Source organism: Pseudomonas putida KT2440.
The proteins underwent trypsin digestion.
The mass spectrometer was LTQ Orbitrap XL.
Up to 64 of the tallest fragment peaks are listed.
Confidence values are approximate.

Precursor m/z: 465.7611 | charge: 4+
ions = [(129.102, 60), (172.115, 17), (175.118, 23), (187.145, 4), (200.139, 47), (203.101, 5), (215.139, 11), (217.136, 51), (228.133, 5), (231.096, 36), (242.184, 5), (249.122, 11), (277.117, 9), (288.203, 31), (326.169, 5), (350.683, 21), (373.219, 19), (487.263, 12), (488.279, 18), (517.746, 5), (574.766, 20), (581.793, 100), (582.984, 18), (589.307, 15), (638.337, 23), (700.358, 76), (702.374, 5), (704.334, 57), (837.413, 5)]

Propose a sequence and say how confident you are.
1. ITELKLPLDHPDEALR (99%)

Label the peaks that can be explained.
175.118 y1 | 187.145 a2 | 203.101 int TE-28 | 215.139 b2 | 231.096 int TE | 242.184 int LK | 288.203 y2 | 326.169 b3-18 | 350.683 y6^2 | 488.279 y4 | 581.793 y10^2 | 582.984 y15^3 | 638.337 y11^2 | 700.358 y6 | 702.374 y12^2 | 837.413 y7

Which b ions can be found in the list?
b2.

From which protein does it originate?
FAD-dependent protein C-terminal domain-containing protein (PP_1134, Q88NS1), residues 4 to 19.